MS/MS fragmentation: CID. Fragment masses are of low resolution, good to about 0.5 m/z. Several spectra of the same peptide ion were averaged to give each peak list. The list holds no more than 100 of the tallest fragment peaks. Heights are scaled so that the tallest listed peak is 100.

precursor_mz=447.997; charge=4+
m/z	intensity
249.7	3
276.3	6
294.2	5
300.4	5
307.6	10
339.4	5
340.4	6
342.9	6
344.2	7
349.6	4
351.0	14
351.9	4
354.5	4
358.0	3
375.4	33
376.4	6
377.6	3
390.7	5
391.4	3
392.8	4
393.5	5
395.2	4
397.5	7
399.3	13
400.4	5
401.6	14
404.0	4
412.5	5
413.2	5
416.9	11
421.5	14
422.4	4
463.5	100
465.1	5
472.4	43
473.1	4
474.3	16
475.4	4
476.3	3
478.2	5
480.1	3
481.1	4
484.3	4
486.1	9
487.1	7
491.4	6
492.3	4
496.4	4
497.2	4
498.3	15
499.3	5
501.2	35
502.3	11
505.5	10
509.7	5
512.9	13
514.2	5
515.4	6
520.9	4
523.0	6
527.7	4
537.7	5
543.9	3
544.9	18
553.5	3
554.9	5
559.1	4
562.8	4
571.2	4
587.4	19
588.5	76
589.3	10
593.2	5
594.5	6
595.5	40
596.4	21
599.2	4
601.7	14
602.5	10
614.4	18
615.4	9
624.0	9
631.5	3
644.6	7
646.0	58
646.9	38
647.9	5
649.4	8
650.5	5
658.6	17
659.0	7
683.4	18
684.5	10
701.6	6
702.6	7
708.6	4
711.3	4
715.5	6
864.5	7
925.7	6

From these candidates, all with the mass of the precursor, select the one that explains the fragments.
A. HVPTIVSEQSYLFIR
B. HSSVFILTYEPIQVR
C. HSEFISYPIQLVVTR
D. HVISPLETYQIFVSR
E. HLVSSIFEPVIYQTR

Answer C: HSEFISYPIQLVVTR. b and y ions with a match: 5 for A, 3 for B, 23 for C, 3 for D and 7 for E.

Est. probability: 0.99
Peaks accounted for: 375.4 = y3 | 474.3 = y4 | 587.4 = y5 | 715.5 = y6 | 463.5 = y8 2+ | 544.9 = y9 2+ | 588.5 = y10 2+ | 501.2 = b4 | 614.4 = b5 | 307.6 = b5 2+ | 601.7 = b10 2+ | 658.6 = b11 2+ | 683.4 = b6-H2O | 472.4 = b8-H2O 2+ | 649.4 = b11-H2O 2+ | 376.4 = y3 isotope | 475.4 = y4 isotope | 502.3 = b4 isotope | 615.4 = b5 isotope | 684.5 = b6-H2O isotope